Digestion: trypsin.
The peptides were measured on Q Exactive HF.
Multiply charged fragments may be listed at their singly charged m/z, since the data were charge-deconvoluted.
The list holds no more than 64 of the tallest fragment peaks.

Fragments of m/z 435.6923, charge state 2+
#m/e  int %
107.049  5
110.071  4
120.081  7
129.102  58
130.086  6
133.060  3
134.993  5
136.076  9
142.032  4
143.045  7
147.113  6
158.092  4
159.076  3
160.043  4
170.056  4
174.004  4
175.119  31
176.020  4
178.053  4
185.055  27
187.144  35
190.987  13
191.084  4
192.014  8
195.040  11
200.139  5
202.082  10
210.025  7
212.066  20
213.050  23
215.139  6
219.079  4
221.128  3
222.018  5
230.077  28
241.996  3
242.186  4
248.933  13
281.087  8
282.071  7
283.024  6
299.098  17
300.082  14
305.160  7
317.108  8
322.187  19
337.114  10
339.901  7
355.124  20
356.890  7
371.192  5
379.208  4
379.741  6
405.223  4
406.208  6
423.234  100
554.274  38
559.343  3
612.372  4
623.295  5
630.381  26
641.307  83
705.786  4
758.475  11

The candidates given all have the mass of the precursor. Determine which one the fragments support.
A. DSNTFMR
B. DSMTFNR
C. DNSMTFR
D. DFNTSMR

The answer is C, DNSMTFR.

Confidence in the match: high, 99%
Peak annotations:
ion	m/z
y(1)	175.119
y(2)	322.187
y(3)	423.234
y(4)	554.274
y(5)	641.307
b(2)	230.077
b(3)	317.108
y(1)-17	158.092
y(2)-17	305.160
y(3)-18	405.223
y(3)-17	406.208
y(5)-18	623.295
b(2)-18	212.066
b(2)-17	213.050
b(3)-18	299.098
b(3)-17	300.082
a(2)	202.082
int(SM-28)	191.084
int(SM)	219.079
immonium F	120.081